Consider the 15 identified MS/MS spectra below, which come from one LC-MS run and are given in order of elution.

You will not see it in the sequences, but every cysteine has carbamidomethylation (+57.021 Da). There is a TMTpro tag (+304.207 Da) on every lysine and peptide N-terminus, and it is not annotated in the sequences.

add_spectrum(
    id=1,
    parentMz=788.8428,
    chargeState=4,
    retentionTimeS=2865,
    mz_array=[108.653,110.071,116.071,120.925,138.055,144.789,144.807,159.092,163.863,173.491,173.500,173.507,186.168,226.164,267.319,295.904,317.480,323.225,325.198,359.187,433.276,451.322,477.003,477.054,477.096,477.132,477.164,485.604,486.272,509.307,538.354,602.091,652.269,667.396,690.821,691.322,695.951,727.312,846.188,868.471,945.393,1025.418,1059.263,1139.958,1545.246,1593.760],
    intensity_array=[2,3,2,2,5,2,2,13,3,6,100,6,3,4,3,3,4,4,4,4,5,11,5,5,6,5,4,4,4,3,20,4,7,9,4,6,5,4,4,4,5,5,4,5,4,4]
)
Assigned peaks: 538.354 -> y2, 159.092 -> immonium W, 451.322 -> y1, 667.396 -> y3, 433.276 -> b1, 359.187 -> b3 2+, 226.164 -> y1 2+, 325.198 -> y3-H2O 2+, 110.071 -> immonium H
Assignment: QHM(ox)ENEM(ox)AHYACDCWDAESK, 0.90
Source protein: Glycine--tRNA ligase (Gars1, Q9CZD3) | Location: 421-440 | Observed mass: 3151.342 Da

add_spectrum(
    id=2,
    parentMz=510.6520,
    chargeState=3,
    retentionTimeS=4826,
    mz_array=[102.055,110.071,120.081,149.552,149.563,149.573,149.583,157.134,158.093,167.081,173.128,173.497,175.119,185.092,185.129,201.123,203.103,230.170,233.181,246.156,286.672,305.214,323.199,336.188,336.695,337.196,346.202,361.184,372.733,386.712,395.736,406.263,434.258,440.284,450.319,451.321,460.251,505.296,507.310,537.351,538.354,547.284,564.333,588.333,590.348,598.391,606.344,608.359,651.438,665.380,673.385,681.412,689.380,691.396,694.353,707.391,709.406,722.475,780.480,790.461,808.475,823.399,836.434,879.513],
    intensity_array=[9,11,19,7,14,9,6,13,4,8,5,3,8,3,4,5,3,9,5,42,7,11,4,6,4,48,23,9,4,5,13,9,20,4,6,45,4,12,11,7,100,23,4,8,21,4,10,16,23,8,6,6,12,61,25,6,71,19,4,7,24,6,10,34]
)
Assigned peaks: 538.354 -> y2, 709.406 -> b4, 691.396 -> b4-H2O, 451.321 -> y1, 879.513 -> b6, 808.475 -> b5, 651.438 -> y3, 590.348 -> b3-H2O, 722.475 -> y4, 608.359 -> b3, 157.134 -> internal AI-CO, 507.310 -> b2, 305.214 -> whole tag, 406.263 -> b1, 790.461 -> b5-H2O, 681.412 -> a4, 173.128 -> internal TV-CO, 201.123 -> internal TV, 780.480 -> a5, 185.129 -> internal AI, 185.092 -> internal TT-H2O, 203.103 -> internal TT
Assignment: TTTTVAISK, 0.99
Source protein: Diphosphomevalonate decarboxylase (Mvd, Q99JF5) | Location: 51-59 | Observed mass: 1528.934 Da

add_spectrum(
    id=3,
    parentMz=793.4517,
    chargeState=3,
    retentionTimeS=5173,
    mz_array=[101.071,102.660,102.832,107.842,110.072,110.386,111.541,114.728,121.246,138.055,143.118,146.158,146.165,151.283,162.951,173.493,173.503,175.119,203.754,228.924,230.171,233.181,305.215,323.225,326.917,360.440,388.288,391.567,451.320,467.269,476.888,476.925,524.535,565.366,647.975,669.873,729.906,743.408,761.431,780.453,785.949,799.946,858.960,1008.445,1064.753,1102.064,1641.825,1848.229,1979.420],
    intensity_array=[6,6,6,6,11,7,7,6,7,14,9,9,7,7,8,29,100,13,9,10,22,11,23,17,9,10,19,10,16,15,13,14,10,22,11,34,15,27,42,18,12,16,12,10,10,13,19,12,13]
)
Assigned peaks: 669.873 -> b6 2+, 743.408 -> b7 2+, 305.215 -> whole tag, 565.366 -> y2, 1641.825 -> y11, 780.453 -> y4, 799.946 -> b8 2+, 451.320 -> y1, 101.071 -> immonium Q
Assignment: KPCESQFLSQNK, 0.99
Source protein: Microtubule-actin cross-linking factor 1, isoforms 1/2/3/4 (Macf1, Q9QXZ0) | Location: 2043-2054 | Observed mass: 2377.333 Da

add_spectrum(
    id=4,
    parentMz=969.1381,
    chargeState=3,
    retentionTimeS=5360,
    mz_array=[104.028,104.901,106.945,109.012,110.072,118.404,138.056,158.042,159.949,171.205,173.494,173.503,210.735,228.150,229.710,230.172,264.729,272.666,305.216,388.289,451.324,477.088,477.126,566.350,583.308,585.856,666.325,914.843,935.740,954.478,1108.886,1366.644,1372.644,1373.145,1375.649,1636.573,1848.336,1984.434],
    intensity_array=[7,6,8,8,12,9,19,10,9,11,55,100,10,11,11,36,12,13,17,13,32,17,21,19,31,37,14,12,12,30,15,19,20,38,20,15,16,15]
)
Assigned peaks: 585.856 -> y5 2+, 451.324 -> y1, 583.308 -> b2, 954.478 -> b5, 566.350 -> y2, 305.216 -> whole tag
Assignment: YDLEECTCASSDGKDDK, 0.90
Source protein: Disintegrin and metalloproteinase domain-containing protein 10 (Adam10, O35598) | Location: 576-592 | Observed mass: 2904.392 Da

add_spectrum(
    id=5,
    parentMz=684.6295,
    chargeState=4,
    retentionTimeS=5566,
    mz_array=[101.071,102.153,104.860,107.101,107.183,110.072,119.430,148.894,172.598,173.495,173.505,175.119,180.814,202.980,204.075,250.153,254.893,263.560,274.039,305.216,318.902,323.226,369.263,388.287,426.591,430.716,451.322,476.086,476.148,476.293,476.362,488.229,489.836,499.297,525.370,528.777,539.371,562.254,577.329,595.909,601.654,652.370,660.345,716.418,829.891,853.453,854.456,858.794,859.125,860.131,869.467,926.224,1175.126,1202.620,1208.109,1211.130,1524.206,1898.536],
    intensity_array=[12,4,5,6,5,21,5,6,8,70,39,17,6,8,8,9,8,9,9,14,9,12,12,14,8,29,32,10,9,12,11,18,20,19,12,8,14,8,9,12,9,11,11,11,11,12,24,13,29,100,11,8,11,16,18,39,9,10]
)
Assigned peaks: 430.716 -> y7 2+, 489.836 -> b3 2+, 488.229 -> y8 2+, 175.119 -> y1, 539.371 -> b4 2+, 305.216 -> whole tag, 369.263 -> b1 2+, 595.909 -> b5 2+, 101.071 -> immonium Q, 829.891 -> y14 2+, 660.345 -> y5
Assignment: KIQVLQQQADDAEERAER, 0.90
Observed mass: 2734.489 Da

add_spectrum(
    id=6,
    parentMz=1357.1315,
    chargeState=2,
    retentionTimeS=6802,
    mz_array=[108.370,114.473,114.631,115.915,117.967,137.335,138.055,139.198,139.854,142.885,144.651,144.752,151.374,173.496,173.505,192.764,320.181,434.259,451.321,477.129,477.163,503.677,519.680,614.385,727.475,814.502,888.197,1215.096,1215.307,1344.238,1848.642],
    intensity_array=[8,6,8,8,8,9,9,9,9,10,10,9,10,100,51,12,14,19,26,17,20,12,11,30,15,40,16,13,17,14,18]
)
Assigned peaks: 814.502 -> y4, 614.385 -> y2, 451.321 -> y1, 434.259 -> b1, 727.475 -> y3
Assignment: EGETCGAEDNDTCGVSLYK, 0.90
Source protein: Fibulin-2 (Fbln2, P37889) | Location: 488-506 | Observed mass: 2712.248 Da

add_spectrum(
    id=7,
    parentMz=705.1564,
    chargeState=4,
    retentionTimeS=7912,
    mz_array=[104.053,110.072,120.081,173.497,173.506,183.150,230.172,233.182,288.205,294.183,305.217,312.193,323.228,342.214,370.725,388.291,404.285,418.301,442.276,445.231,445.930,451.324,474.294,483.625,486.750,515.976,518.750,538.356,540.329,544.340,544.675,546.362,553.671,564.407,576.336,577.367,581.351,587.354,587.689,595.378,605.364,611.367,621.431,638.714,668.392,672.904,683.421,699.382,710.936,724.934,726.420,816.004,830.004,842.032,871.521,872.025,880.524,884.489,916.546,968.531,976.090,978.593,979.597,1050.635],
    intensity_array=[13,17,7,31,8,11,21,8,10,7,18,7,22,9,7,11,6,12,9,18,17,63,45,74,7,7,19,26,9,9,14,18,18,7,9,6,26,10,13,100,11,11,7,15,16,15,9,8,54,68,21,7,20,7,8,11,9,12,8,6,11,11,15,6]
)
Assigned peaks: 451.324 -> y1, 518.750 -> b6 2+, 305.217 -> whole tag, 445.231 -> b5 2+, 110.072 -> immonium H, 104.053 -> immonium M, 884.489 -> b10 2+, 442.276 -> b1, 120.081 -> immonium F, 842.032 -> y9 2+, 1050.635 -> y6
Assignment: HFGENM(ox)VISKPQNLFK, 0.90
Source protein: Myb-binding protein 1A (Mybbp1a, Q7TPV4) | Location: 330-345 | Observed mass: 2816.596 Da

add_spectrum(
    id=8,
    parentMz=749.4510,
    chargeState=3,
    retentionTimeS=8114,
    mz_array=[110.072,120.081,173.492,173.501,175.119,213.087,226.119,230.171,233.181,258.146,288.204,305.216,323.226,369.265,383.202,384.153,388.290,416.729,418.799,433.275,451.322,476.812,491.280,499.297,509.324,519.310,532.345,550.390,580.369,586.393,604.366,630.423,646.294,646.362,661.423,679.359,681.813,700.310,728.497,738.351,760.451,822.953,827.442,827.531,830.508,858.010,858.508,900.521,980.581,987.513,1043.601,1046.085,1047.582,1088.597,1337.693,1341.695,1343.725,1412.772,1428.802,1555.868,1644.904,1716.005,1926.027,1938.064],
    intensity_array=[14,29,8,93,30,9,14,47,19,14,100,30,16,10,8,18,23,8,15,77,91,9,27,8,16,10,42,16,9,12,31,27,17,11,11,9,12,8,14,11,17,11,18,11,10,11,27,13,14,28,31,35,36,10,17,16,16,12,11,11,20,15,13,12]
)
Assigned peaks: 288.204 -> y2, 433.275 -> b1, 532.345 -> b2, 175.119 -> y1, 305.216 -> whole tag, 987.513 -> y9, 630.423 -> b6 2+, 258.146 -> internal SLG, 728.497 -> internal PVVK, 827.531 -> b5, 858.010 -> y13 2+
Assignment: QVPVVKPSLGTEDLR, 0.90
Source protein: Dystonin (Dst, Q91ZU6) | Location: 4325-4339 | Observed mass: 2245.331 Da

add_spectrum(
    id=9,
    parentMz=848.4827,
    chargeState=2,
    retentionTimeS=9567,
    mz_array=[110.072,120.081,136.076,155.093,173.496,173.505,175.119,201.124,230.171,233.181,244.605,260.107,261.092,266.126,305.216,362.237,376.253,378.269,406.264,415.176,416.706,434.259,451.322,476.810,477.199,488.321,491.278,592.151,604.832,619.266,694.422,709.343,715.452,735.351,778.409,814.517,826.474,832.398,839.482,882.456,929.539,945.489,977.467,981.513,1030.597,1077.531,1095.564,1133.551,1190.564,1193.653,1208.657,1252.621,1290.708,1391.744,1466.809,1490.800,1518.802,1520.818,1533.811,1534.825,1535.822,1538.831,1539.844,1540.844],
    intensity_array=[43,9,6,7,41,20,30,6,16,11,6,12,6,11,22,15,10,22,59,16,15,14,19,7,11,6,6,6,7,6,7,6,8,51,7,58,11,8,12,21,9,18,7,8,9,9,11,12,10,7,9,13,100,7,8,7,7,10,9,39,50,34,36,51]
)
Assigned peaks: 1290.708 -> y11, 406.264 -> b1, 814.517 -> y7, 175.119 -> y1, 378.269 -> a1, 305.216 -> whole tag, 882.456 -> b5, 839.482 -> parent-H2O 2+, 1095.564 -> b7, 477.199 -> internal PYTD, 1208.657 -> b8, 1030.597 -> y9, 929.539 -> y8, 715.452 -> y6, 981.513 -> b6, 1391.744 -> b10-NH3, 1193.653 -> y10, 488.321 -> y4, 136.076 -> immonium Y
Assignment: TPYTDVNIVTIR, 0.99
Source protein: Isocitrate dehydrogenase [NAD] subunit alpha, mitochondrial (Idh3a, Q9D6R2) | Location: 135-146 | Observed mass: 1694.951 Da

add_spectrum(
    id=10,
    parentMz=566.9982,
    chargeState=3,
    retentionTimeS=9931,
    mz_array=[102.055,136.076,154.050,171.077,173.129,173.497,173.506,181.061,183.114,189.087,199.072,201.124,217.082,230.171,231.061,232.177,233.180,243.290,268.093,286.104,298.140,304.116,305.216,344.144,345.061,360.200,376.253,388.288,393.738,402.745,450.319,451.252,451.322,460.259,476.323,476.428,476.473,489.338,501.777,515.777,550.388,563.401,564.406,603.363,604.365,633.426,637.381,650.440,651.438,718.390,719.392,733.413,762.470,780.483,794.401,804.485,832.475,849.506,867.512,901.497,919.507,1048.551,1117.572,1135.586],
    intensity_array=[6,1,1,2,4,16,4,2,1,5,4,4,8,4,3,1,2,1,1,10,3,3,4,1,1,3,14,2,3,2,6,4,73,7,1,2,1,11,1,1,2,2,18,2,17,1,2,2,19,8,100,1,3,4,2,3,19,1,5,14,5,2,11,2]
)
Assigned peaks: 719.392 -> b4, 451.322 -> y1, 651.438 -> y3, 832.475 -> b5, 564.406 -> y2, 604.365 -> b3, 901.497 -> b6-H2O, 376.253 -> b1, 1117.572 -> b8-H2O, 489.338 -> b2, 286.104 -> internal SES-H2O, 217.082 -> internal SE, 102.055 -> immonium E, 189.087 -> internal SE-CO, 919.507 -> b6, 867.512 -> y5, 305.216 -> whole tag, 780.483 -> y4, 199.072 -> internal SE-H2O, 173.129 -> internal IS-CO, 201.124 -> internal IS, 304.116 -> internal SES, 231.061 -> internal DD, 762.470 -> y4-H2O, 804.485 -> a5, 1048.551 -> b7, 1135.586 -> b8, 183.114 -> internal IS-H2O, 344.144 -> internal LDD, 849.506 -> y5-H2O, 633.426 -> y3-H2O
Assignment: ALDDISESIK, 0.99
Source protein: Oligoribonuclease, mitochondrial (Rexo2, Q9D8S4) | Location: 196-205 | Observed mass: 1697.973 Da

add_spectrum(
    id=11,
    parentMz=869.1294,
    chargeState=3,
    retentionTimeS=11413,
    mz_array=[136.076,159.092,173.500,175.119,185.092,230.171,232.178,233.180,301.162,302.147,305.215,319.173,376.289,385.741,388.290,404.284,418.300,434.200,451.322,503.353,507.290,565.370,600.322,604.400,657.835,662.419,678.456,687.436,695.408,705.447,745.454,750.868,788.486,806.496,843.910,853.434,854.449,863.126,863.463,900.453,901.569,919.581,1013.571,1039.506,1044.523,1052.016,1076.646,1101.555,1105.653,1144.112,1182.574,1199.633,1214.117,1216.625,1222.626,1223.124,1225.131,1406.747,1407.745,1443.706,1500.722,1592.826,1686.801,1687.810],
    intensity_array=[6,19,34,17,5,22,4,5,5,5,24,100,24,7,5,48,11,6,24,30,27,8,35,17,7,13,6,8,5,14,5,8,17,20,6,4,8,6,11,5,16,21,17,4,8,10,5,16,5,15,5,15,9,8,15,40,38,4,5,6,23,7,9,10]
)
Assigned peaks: 319.173 -> y3, 404.284 -> b1, 600.322 -> y8 2+, 503.353 -> b2, 507.290 -> y6 2+, 305.215 -> whole tag, 376.289 -> a1, 1500.722 -> y11, 919.581 -> b6, 806.496 -> b5, 159.092 -> immonium W, 788.486 -> b5-H2O, 1013.571 -> y6, 175.119 -> y1, 604.400 -> b3, 1101.555 -> y17 2+, 901.569 -> b6-H2O, 1199.633 -> y8, 1144.112 -> b15 2+, 705.447 -> b4, 863.463 -> parent-NH3 3+, 1687.810 -> y12 13C, 1052.016 -> y16 2+, 1686.801 -> y12, 687.436 -> b4-H2O, 750.868 -> y11 2+, 1592.826 -> b12, 657.835 -> y9 2+, 863.126 -> parent-H2O 3+, 434.200 -> y4, 843.910 -> y12 2+, 1443.706 -> y10, 695.408 -> internal DKF, 301.162 -> y3-H2O, 302.147 -> y3-NH3, 900.453 -> y13 2+, 1407.745 -> b10 13C, 1105.653 -> b7, 1406.747 -> b10
Assignment: VVTTTLWGEDADKFDGSR, 0.99
Source protein: Replication protein A 70 kDa DNA-binding subunit (Rpa1, Q8VEE4) | Location: 364-381 | Observed mass: 2604.366 Da

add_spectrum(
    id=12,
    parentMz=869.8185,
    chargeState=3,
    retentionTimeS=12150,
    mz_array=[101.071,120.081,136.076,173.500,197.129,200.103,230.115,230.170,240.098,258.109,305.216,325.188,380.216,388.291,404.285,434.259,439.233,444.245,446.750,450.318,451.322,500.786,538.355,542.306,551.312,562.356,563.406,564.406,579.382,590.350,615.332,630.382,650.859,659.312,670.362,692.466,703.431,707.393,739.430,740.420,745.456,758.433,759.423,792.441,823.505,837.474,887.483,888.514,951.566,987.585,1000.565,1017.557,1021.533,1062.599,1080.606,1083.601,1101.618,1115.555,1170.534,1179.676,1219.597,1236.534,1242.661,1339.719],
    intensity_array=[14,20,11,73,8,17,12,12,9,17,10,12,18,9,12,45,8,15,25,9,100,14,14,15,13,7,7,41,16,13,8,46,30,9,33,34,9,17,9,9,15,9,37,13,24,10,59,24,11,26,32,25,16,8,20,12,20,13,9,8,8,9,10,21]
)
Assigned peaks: 434.259 -> b1, 670.362 -> y14 2+, 1000.565 -> y21-H2O 2+, 987.585 -> b7, 1017.557 -> y11, 888.514 -> b6, 1339.719 -> y14, 101.071 -> immonium Q, 590.350 -> b3, 792.441 -> y8, 325.188 -> internal QVP, 1242.661 -> y13, 305.216 -> whole tag, 703.431 -> b4, 562.356 -> a3
Assignment: EGVLGQVPLAPPQPGAPPSPAPAR, 0.90
Source protein: Protein PRRC2A (Prrc2a, Q7TSC1) | Location: 1127-1150 | Observed mass: 2606.434 Da
Probable co-eluting peptide: EPVQQLTQAQVEQMQLK [z=3] - 451.322 -> y1, 564.406 -> y2, 630.382 -> b3, 692.466 -> y3, 823.505 -> y4, 951.566 -> y5, 1080.606 -> y6, 1179.676 -> y7

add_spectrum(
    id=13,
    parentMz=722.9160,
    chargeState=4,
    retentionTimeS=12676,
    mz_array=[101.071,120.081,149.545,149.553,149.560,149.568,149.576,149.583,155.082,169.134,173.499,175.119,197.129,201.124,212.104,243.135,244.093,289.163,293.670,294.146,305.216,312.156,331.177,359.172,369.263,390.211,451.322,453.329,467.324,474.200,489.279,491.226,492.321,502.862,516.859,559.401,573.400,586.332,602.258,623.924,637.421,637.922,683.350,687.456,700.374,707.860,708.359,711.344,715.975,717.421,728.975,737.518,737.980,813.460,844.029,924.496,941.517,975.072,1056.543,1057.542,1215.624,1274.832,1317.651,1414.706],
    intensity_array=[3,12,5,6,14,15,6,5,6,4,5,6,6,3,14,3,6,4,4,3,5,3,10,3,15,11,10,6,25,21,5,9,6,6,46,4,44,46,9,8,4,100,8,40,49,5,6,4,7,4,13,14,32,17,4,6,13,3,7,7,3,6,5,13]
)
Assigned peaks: 637.922 -> b6 2+, 700.374 -> y6, 516.859 -> b4 2+, 586.332 -> y5, 573.400 -> b5 2+, 687.456 -> b7 2+, 737.980 -> b8 2+, 467.324 -> b3 2+, 474.200 -> internal PGGFD, 813.460 -> y7, 369.263 -> b1 2+, 737.518 -> b1, 212.104 -> internal NP, 1414.706 -> y13, 728.975 -> b8-H2O 2+, 941.517 -> y8, 120.081 -> immonium F, 390.211 -> y3, 602.258 -> internal PGGFDQ, 683.350 -> y6-NH3, 1057.542 -> y9 13C, 1056.543 -> y9, 244.093 -> internal DQ, 708.359 -> y13 2+ 13C, 924.496 -> y8-NH3, 1274.832 -> b6, 155.082 -> internal PG, 175.119 -> y1, 197.129 -> internal PV, 489.279 -> y4, 707.860 -> y13 2+, 1317.651 -> y12, 305.216 -> whole tag, 169.134 -> internal PV-CO, 289.163 -> y2, 293.670 -> y5 2+, 243.135 -> internal LE, 101.071 -> immonium Q, 201.124 -> internal VT, 359.172 -> internal PGGF
Assignment: KPVVLEVTPGGFDQINPVTNR, 0.99
Source protein: DnaJ heat shock protein family (Hsp40) member C13 (Dnajc13, D4AFX7) | Location: 126-146 | Observed mass: 2887.635 Da

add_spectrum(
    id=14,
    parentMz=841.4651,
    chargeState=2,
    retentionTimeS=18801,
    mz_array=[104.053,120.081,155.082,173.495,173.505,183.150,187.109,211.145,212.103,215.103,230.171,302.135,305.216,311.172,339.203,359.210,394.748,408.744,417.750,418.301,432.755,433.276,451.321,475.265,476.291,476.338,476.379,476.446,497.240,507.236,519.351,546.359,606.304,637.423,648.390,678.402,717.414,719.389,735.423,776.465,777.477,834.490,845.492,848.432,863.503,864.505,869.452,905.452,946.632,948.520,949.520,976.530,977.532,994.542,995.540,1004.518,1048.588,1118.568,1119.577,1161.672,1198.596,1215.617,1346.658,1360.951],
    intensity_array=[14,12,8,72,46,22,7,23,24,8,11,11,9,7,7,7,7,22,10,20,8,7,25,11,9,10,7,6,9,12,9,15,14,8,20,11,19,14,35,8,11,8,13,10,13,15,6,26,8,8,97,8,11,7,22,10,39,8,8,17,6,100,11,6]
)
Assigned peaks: 546.359 -> b2, 864.505 -> b5 13C, 104.053 -> immonium M, 863.503 -> b5, 845.492 -> b5-H2O, 305.216 -> whole tag, 976.530 -> b6-H2O, 1119.577 -> y11-H2O 13C, 1118.568 -> y11-H2O, 776.465 -> b4, 994.542 -> b6, 433.276 -> b1
Assignment: QLMVSMPLLTASS, 0.90
Source protein: PIH1 domain-containing protein 1 (Pih1d1, Q9CQJ2) | Location: 278-290 | Observed mass: 1680.916 Da

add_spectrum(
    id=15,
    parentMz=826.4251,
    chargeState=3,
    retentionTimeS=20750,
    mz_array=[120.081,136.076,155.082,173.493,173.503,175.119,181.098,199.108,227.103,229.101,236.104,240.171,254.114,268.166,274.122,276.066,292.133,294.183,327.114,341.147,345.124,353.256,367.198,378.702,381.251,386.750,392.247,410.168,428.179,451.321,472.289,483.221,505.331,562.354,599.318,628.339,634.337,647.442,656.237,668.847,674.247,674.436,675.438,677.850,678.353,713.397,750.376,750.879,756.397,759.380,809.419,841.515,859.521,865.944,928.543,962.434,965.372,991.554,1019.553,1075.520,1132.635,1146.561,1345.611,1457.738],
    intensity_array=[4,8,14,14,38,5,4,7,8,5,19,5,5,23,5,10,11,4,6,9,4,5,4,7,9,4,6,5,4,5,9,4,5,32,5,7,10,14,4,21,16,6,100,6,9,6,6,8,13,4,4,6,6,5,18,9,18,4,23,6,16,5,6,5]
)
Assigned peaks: 675.438 -> b4, 562.354 -> b3, 1019.553 -> b7, 268.166 -> internal GLP, 965.372 -> y8, 1132.635 -> b8, 674.247 -> internal PENSMD, 647.442 -> a4, 292.133 -> y2, 381.251 -> internal LGLP, 341.147 -> internal PEN, 859.521 -> b6, 1345.611 -> y12, 327.114 -> internal PSC-H2O, 392.247 -> b1, 841.515 -> b6-H2O, 505.331 -> b2, 274.122 -> y2-H2O, 428.179 -> internal PENS, 991.554 -> a7, 345.124 -> internal PSC
Assignment: SLGLPSCIPGLLPENSMDCI, 0.90
Source protein: Histone chaperone ASF1B (Asf1b, Q9DAP7) | Location: 183-202 | Observed mass: 2476.253 Da
Probable co-eluting peptide: ADHQPLTEASYVNLPTIALCNTDSPLR [z=4] - 175.119 -> y1, 472.289 -> y4, 628.339 -> b3, 756.397 -> b4, 962.434 -> y8, 1075.520 -> y9, 1146.561 -> y10, 1457.738 -> y13

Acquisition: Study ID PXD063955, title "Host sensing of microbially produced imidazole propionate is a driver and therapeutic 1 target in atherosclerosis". Taxonomy: Mus musculus. Cells lysed in 2% SDS/TCEP buffer with protease and phosphatase inhibitors, boiled, clarified; protein digested and analysed by LC-MS/MS on an Orbitrap Fusion, likely isobaric-labelled multiplexes with peptide fractions. Cleavage enzyme: trypsin. The peptide ions were fragmented by HCD; the mass spectrometer was Orbitrap Fusion.